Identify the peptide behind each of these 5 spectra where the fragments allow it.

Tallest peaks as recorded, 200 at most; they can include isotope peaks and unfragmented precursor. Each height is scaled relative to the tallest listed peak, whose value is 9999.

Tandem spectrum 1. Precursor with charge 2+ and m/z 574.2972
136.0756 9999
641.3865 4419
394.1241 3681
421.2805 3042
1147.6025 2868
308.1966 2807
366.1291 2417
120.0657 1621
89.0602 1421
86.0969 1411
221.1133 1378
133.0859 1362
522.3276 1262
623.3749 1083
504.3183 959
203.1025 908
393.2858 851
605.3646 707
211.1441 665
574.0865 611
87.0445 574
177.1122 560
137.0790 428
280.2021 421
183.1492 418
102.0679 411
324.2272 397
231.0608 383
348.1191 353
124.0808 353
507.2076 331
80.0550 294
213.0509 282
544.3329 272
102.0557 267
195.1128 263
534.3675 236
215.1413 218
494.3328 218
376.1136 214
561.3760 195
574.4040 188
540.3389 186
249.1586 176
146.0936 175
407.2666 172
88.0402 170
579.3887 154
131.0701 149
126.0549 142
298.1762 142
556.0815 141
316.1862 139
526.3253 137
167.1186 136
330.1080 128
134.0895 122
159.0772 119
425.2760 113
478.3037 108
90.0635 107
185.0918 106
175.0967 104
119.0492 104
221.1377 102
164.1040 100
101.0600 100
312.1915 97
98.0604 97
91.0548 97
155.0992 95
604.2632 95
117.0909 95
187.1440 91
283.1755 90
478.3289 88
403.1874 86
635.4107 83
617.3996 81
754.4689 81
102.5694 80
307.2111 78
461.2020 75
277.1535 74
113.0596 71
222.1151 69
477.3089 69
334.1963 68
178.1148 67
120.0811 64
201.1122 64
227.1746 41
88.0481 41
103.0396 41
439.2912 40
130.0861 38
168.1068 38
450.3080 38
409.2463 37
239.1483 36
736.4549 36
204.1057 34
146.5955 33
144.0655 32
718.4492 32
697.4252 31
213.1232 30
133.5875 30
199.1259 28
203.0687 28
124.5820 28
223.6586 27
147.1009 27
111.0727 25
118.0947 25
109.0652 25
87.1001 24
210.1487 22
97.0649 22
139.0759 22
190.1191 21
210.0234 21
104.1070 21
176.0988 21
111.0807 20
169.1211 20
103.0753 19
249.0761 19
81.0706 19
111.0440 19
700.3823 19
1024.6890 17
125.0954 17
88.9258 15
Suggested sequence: (fo)-SDYLPPILTT
Conf.: likely, 65%
Other contenders: S(fo)DYLPPILTT, unlikely, 20%
Positional isomers that this scan does not fully resolve.
Fragment assignments (top candidate):
y1 120.0657
y2 221.1133
y3 334.1963
y5 544.3329
y6 641.3865
y7 754.4689
b2 231.0608
b3 394.1241
b4 507.2076
b5 604.2632
y1-H2O 102.0557
y2-H2O 203.1025
y3-H2O 316.1862
y5-H2O 526.3253
y6-H2O 623.3749
y7-H2O 736.4549
b2-H2O 213.0509
b3-H2O 376.1136
a1 88.0402
a2 203.0687
a3 366.1291
int PP-CO 167.1186
int LP-CO 183.1492
int PP 195.1128
int LP 211.1441
int IL 227.1746
int YL-CO 249.1586
int YL 277.1535
int LPP 308.1966
int PIL 324.2272
int LPPI 421.2805
int PILT 425.2760
int PPILT 522.3276
immonium L/I 86.0969
immonium Y 136.0756
immonium L/I isotope 87.1001
immonium Y isotope 137.0790
y2-H2O isotope 204.1057
y2 isotope 222.1151

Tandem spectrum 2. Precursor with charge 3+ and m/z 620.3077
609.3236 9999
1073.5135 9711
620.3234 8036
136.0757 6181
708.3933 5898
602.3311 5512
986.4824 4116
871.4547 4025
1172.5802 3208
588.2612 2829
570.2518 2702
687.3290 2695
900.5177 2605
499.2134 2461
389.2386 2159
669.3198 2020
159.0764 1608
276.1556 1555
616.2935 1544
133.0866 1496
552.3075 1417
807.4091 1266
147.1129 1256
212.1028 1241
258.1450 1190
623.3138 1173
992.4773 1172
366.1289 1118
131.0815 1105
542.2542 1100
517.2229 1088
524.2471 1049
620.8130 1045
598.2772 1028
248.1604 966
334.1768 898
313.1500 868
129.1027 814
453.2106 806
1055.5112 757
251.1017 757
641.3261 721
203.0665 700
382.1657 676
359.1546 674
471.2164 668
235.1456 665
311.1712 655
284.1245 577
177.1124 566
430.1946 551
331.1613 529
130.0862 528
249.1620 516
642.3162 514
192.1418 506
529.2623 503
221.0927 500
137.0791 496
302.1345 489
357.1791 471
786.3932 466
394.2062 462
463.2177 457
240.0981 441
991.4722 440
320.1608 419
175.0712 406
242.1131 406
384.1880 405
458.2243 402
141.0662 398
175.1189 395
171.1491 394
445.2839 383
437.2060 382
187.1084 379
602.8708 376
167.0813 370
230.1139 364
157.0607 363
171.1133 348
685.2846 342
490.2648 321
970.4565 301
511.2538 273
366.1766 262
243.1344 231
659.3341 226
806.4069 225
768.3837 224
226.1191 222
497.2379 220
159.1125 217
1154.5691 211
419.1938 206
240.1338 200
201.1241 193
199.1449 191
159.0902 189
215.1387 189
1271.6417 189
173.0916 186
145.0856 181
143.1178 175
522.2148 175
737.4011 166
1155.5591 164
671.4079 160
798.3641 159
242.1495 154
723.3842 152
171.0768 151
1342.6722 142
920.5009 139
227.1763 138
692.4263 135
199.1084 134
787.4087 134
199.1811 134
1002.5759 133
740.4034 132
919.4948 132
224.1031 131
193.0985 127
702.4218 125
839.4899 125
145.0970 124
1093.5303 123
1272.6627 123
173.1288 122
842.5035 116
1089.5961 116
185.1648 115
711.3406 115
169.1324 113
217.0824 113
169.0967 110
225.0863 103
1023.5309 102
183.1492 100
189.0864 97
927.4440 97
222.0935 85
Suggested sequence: ASTT(-h2o)SSAVVSDYVGYLEK
Conf.: unlikely, 30%
Other contenders: AST(-h2o)TSSAVVSDYVGYLEK, unlikely, 25%; ASTTSS(-h2o)AVVSDYVGYLEK, unlikely, 20%; ASTTS(-h2o)SAVVSDYVGYLEK, unlikely, 15%
Positional isomers that this scan does not fully resolve.
Fragment assignments (top candidate):
y1 147.1129
y2 276.1556
y3 389.2386
y4 552.3075
y5 609.3236
y6 708.3933
y7 871.4547
y8 986.4824
y9 1073.5135
y10 1172.5802
y11 1271.6417
b2 159.0764
b5 430.1946
b6 517.2229
b7 588.2612
b8 687.3290
b9 786.3932
y1-H2O 129.1027
y1-NH3 130.0862
y2-H2O 258.1450
y9-H2O 1055.5112
y10-H2O 1154.5691
b2-H2O 141.0662
b3-H2O 242.1131
b6-H2O 499.2134
b7-H2O 570.2518
b8-H2O 669.3198
b9-H2O 768.3837
a2 131.0815
a8 659.3341
int AV-CO 143.1178
int SS-H2O 157.0607
int VS-CO 159.1125
int VS-H2O 169.0967
int T(-h2o)S 171.0768
int AV 171.1133
int VV-CO 171.1491
int SS 175.0712
int VS 187.1084
int ST 189.0864
int GY-CO 193.0985
int VV 199.1449
int SD 203.0665
int LE-CO 215.1387
int GY 221.0927
int LE 243.1344
int VSD-H2O 284.1245
int VSD 302.1345
int YVG 320.1608
int GYL 334.1768
int STT(-h2o)S 359.1546
int SDY 366.1289
int GYLE 463.2177
immonium Y 136.0757
immonium Y isotope 137.0791
int GY isotope 222.0935

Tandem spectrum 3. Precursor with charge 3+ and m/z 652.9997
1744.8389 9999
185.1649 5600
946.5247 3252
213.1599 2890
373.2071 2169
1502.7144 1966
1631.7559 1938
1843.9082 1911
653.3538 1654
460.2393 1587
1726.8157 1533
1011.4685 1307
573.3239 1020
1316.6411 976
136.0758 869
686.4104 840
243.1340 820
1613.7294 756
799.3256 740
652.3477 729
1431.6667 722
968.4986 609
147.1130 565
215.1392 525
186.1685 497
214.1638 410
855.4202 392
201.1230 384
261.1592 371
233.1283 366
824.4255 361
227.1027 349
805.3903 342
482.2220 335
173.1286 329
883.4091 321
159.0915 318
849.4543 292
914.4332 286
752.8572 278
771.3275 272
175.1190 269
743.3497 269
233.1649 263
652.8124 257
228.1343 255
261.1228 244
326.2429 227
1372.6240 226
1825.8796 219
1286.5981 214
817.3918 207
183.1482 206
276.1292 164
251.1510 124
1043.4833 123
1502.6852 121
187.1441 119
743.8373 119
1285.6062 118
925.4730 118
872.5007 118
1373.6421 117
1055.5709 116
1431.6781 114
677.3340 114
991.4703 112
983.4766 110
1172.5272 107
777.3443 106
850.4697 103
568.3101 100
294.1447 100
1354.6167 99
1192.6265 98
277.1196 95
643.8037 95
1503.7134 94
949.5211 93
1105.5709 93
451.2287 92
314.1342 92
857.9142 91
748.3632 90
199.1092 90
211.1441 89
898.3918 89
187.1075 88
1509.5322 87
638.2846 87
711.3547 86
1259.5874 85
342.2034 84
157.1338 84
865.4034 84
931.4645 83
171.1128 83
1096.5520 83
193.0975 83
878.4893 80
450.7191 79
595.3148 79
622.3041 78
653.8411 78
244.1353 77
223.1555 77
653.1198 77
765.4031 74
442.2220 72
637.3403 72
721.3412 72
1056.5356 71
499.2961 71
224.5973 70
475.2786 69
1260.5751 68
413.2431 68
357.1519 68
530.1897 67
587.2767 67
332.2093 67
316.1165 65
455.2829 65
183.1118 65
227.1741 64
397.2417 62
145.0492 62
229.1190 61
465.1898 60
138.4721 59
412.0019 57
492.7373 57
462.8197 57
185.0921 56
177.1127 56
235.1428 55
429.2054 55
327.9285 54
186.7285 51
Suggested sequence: IVLEADGYQPYLISPEK + a sodium ion in place of a proton (+21.982 Da) (site open)
Conf.: probable, 90%
Other contenders: none close
Fragment assignments:
y1 147.1130
y3 373.2071
y3²⁺ 187.1075
y4 460.2393
y5 573.3239
y6 686.4104
y8 946.5247
y12 1431.6781
y13 1502.7144
y14 1631.7559
y15 1744.8389
y16 1843.9082
b2 213.1599
b3 326.2429
b4 455.2829
b8 883.4091
b9 1011.4685
y13-NH3²⁺ 743.3497
y15-H2O 1726.8157
b8-H2O 865.4034
a2 185.1649
a8 855.4202
a9 983.4766
int IS-CO 173.1286
int IS-H2O 183.1118
int SP 185.0921
int PE-CO 199.1092
int IS 201.1230
int LE-CO 215.1392
int PE 227.1027
int LI 227.1741
int PY-CO 233.1283
int LE 243.1340
int PY 261.1228
int SPE 314.1342
int VLE 342.2034
immonium Y 136.0758
a2 isotope 186.1685
b2 isotope 214.1638
int LE isotope 244.1353
y13 isotope 1503.7134

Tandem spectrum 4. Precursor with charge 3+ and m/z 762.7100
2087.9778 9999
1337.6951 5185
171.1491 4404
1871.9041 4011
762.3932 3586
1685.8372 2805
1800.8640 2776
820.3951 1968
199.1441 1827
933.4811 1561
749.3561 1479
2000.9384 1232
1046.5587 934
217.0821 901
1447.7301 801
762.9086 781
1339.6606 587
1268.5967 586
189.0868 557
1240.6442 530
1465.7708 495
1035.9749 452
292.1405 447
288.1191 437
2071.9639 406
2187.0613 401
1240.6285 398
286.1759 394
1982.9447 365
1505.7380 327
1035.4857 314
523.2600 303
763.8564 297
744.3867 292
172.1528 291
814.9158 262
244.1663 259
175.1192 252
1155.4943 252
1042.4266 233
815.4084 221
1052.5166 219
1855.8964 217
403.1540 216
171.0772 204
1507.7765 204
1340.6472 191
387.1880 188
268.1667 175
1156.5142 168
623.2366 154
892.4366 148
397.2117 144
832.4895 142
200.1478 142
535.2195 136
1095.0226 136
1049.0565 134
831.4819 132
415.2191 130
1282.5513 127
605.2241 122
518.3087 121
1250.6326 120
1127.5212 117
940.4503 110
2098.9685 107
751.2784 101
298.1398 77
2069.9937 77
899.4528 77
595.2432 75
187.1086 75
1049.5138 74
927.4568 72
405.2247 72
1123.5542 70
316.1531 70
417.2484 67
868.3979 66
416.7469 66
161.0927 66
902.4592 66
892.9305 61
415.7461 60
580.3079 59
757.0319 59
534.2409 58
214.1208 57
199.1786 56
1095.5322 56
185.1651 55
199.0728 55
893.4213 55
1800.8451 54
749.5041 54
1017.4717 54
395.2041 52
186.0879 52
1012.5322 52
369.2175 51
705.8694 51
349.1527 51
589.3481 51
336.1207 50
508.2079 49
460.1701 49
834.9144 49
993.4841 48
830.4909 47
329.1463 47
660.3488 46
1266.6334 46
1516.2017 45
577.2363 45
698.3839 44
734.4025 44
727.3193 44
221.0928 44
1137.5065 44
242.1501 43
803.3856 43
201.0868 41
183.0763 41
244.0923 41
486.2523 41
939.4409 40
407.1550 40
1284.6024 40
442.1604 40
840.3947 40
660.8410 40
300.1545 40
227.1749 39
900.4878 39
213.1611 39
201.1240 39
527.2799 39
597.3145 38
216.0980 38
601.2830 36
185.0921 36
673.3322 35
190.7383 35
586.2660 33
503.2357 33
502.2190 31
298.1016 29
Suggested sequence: VVSEADGYQPH(cam)LIAPEQGYR
Conf.: probable, 90%
Other contenders: none close
Modifications: carbamidomethylation on H11 | Calculated monoisotopic mass: 2285.1077 Da | Source protein: Phragmoplastin DRP1C (DRP1C, Q8LF21) | Location: 390-409 | Order taken from the database: Y8-Q9, P15-E16, G18-Y19
Fragment assignments:
y1 175.1192
y3 395.2041
y4 523.2600
y6 749.3561
y7 820.3951
y8 933.4811
y9 1046.5587
y10 1240.6442
y11 1337.6951
y13²⁺ 814.9158
y14 1685.8372
y15 1800.8640
y16 1871.9041
y17 2000.9384
y18 2087.9778
y19 2187.0613
b2 199.1441
b3 286.1759
b4 415.2191
b5 486.2523
b6 601.2830
y11-H2O²⁺ 660.3488
y11-NH3²⁺ 660.8410
y14-NH3²⁺ 834.9144
y16-H2O²⁺ 927.4568
y17-H2O 1982.9447
y18-H2O²⁺ 1035.4857
y18-NH3²⁺ 1035.9749
b3-H2O 268.1667
b4-H2O 397.2117
a2 171.1491
parent-NH3³⁺ 757.0319
int EA-H2O 183.0763
int QG 186.0879
int VS 187.1086
int SE-CO 189.0868
int SE-H2O 199.0728
int LI-CO 199.1786
int EA 201.0868
int SE 217.0821
int GY 221.0928
int LI 227.1749
int ADG 244.0923
int SEA 288.1191
int PH(cam) 292.1405
int APE 298.1398
int VSE 316.1531
int DGY 336.1207
int GYQ 349.1527
int VSEA 387.1880
int PH(cam)L 405.2247
int ADGY 407.1550
int PH(cam)LI 518.3087
int PH(cam)LIA 589.3481
a2 isotope 172.1528
b2 isotope 200.1478

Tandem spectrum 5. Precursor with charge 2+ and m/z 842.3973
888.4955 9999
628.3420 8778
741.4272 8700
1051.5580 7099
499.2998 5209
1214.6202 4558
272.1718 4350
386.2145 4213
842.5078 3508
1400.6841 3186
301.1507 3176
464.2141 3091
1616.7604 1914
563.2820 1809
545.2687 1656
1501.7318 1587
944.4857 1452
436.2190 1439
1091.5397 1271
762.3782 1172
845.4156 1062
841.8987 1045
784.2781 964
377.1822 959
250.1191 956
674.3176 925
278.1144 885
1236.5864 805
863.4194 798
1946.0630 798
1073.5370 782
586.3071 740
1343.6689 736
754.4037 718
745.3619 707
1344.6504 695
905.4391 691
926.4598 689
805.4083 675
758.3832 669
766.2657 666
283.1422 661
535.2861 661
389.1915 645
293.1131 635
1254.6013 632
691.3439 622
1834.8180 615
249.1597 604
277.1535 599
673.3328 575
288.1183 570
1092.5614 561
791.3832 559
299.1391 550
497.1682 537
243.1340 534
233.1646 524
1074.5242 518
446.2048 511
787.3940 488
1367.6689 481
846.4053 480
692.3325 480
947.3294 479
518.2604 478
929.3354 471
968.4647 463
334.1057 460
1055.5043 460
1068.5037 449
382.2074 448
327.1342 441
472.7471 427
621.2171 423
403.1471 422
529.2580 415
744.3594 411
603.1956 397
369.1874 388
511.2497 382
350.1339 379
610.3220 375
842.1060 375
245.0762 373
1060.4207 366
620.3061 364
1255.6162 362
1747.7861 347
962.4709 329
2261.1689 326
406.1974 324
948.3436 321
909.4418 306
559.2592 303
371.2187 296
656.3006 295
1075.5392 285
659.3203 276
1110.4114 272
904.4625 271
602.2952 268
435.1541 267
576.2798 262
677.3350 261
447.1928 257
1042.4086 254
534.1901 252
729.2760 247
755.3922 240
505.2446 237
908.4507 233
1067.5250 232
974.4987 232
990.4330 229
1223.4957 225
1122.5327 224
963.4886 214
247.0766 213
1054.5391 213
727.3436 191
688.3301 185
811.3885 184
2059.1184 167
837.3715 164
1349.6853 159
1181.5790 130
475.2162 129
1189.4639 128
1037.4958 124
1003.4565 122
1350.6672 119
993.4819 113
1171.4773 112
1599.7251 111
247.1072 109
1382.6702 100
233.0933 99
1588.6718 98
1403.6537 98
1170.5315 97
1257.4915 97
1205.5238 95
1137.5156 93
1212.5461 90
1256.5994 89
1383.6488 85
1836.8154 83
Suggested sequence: SERTGAAMSMPVSSDR picked at isotope +2
Conf.: unlikely, 30%
Other contenders: none close
Fragment assignments:
y3 377.1822
y4 464.2141
y5 563.2820
y7 791.3832
b6 602.2952
b7 673.3328
b9²⁺ 446.2048
y4-NH3 447.1928
y5-H2O 545.2687
b7-NH3 656.3006

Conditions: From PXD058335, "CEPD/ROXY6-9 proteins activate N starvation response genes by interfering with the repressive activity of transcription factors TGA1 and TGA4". In terms of species, the sample is from Arabidopsis thaliana. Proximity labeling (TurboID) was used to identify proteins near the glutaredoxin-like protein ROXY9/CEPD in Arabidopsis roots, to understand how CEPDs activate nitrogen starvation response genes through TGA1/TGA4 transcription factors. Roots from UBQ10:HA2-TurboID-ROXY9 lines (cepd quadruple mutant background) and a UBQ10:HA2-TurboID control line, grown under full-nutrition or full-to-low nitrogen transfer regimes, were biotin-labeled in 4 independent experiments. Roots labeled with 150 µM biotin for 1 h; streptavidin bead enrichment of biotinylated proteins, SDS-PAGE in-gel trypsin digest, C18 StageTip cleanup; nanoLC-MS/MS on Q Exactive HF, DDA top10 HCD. Proteolytic enzyme: trypsin. Which instrument? Q Exactive HF. Multiply charged fragments may be listed at their singly charged m/z, since the data were charge-deconvoluted.